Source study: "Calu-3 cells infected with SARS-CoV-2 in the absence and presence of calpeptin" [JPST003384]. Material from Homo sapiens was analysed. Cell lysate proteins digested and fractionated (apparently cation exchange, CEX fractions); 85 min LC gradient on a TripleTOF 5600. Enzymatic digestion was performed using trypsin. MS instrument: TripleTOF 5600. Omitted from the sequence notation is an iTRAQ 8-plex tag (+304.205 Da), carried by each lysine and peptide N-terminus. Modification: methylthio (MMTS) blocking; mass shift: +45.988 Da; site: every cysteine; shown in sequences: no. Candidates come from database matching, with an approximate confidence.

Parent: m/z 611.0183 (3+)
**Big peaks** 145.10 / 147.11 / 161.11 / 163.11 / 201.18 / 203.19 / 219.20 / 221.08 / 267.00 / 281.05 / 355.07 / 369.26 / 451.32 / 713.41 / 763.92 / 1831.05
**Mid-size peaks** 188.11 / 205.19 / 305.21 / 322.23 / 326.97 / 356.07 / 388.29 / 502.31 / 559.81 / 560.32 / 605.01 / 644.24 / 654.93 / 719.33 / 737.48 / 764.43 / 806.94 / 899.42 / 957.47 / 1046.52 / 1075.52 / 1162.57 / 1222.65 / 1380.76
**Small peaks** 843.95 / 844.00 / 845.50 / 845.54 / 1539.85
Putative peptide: KHEDFDK, 0.90
Mods: only the fixed ones
Theoretical neutral mass: 1830.0404 Da
Precursor error: -4.0 ppm
Share of listed intensity explained: 23%
Cleavages seen: 5 of 6
Protein's organism: Homo sapiens
What each peak is: {"precursor": 1831.05, "b1^2": 369.26, "y1": 451.32, "y3": 713.41, "y5": 957.47, "b3^2": 502.31, "precursor-18^3": 605.01, "b6": 1380.76}